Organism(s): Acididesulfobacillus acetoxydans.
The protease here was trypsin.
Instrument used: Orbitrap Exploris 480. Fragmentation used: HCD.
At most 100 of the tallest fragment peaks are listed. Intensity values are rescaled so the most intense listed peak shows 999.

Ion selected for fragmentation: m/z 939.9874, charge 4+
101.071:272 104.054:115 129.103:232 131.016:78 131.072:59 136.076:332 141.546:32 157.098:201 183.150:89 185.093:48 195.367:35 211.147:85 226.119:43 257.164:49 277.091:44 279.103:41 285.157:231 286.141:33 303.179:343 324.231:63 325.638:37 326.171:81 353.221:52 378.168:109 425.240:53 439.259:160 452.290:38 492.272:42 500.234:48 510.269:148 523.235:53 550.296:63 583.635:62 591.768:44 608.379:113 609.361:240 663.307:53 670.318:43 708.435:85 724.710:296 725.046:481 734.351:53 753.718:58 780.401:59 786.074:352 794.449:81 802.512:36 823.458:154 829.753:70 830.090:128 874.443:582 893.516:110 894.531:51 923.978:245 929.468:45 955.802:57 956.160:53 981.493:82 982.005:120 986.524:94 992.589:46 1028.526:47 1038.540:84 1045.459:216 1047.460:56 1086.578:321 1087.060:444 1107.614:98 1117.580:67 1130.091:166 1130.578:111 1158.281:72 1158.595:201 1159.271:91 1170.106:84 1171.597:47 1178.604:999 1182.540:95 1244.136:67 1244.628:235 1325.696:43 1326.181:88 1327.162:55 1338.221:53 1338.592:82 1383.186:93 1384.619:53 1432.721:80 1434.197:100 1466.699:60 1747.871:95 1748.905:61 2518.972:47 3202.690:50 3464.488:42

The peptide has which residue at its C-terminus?
The residue is arginine (R).

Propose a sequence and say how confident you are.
{"GVQPLLDAVVDYMPSPLDVPAIKGVHPETGENDQR": "99%"}

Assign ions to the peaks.
y(22)^2: 1178.604
y(16)^2: 874.443
y(20)^3 13C: 725.046
y(22)^3: 786.074
y(2): 303.179
Y immonium: 136.076
y(20)^2: 1086.578
y(20)^3: 724.710
Q immonium: 101.071
y(17)^2: 923.978
PLLDAV internal: 609.361
a(2): 129.103
b(3): 285.157
y(9): 1045.459
b(2): 157.098
y(21)^2: 1130.091
PLLD internal: 439.259
y(23)^3 13C: 830.090
M immonium: 104.054
b(6): 608.379
b(9): 893.516
VDY internal: 378.168
b(11): 1107.614
y(16): 1747.871
y(25)^2: 1383.186
PL-28 internal: 183.150
PL internal: 211.147
y(22)-17^2: 1170.106
y(12): 1338.592
y(18)^2: 981.493
PLD internal: 326.171
b(8): 794.449
y(26)^2: 1432.721
y(23)^3: 829.753
y(23)^2: 1244.136
PLL internal: 324.231
y(13): 1466.699
y(21)^3: 753.718
y(9)^2: 523.235
PLDV internal: 425.240
a(3): 257.164
PS internal: 185.093
b(10): 992.589
y(10)^2: 591.768
QP internal: 226.119
QPLL internal: 452.290
DAV internal: 286.141

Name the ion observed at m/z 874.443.
m/z 874.443 is identified as y(16)^2, representing the last 16 residues (PAIKGVHPETGENDQR), charge 2+.